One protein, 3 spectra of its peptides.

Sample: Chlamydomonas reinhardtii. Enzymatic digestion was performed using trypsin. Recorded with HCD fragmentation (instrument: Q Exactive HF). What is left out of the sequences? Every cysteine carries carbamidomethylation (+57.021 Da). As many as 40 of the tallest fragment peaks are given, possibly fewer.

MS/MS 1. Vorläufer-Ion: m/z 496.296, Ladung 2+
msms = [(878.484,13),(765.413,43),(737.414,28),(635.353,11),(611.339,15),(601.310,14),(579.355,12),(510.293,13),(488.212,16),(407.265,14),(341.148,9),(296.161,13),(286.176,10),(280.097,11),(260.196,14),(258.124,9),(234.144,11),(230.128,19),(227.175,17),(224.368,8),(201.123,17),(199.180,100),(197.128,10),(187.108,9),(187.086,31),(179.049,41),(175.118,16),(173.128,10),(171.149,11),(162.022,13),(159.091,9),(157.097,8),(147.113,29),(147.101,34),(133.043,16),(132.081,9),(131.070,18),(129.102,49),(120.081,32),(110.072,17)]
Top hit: LLGEATFIK
Probability: 99%
Assigned peaks: a2 199.180, y1-H2O 129.102, y7 765.413, Imm-F 120.081, y1 147.113, b2 227.175, y2 260.196, y3 407.265, y5 579.355

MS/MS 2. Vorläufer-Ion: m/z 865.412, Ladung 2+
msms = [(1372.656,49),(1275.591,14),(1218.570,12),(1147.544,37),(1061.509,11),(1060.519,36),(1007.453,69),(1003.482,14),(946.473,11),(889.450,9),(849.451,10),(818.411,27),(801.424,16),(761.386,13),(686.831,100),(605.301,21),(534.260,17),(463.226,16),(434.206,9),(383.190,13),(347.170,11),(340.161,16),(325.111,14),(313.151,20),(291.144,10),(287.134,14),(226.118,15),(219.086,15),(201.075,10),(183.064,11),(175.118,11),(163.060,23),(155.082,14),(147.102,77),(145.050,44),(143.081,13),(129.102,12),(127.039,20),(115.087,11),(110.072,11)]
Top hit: AAAGSPGASGGGAGGVAAGSSGR
Probability: 90%
Assigned peaks: y18²⁺ 686.831, y18 1372.656, y15 1147.544, y14 1060.519, y10 818.411, y7 605.301, internal AGSP 313.151, y6 534.260, b5-H2O 340.161, y5 463.226, internal PGA 226.118, internal PG 155.082, y17 1275.591, internal AAGS 287.134, y13 1003.482, b2 143.081, y9 761.386, y16 1218.570, y1 175.118, y12 946.473, a2 115.087, y11 889.450

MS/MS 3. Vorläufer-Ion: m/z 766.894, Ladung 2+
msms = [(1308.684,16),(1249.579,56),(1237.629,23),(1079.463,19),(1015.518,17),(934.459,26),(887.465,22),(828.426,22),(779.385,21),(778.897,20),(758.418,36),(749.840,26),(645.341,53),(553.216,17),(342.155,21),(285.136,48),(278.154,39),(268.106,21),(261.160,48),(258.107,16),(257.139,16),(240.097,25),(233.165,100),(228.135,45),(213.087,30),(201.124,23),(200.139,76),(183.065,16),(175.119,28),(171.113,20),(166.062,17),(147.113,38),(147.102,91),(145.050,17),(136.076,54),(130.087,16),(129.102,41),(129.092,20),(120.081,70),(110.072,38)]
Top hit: FLEQQELGGPGVMK
Probability: 99%
Assigned peaks: a2 233.165, Imm-F 120.081, y7 645.341, b2 261.160, internal LGG 228.135, y1-H2O 129.102, y2 278.154, y1 147.113, y8 758.418, b12-H2O 1237.629, y9 887.465, y10 1015.518, y1-NH3 130.087

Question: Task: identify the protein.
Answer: AAA+ ATPase domain-containing protein (CHLRE_06g265950v5, A0A2K3DN16).